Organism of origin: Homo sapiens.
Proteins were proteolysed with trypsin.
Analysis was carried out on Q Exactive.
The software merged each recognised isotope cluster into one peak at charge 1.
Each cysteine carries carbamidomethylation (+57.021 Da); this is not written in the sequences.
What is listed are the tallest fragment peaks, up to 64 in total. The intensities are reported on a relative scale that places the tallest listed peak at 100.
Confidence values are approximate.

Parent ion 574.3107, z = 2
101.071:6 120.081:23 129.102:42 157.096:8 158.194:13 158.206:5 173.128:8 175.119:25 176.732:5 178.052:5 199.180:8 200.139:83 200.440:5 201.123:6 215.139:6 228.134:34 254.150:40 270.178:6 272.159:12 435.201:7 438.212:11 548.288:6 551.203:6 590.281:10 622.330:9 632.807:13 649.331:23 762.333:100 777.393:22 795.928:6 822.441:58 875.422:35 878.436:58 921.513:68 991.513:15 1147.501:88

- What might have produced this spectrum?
  GVLTQTLEMR (very high)

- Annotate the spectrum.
  101.071: imm(Q); 129.102: a2; 157.096: b2; 175.119: y1; 270.178: b3; 435.201: y3; 548.288: y4; 649.331: y5; 777.393: y6; 878.436: y7; 991.513: y8

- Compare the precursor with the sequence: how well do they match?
  Error in ppm: +0.1 (calculated m/z 574.3106).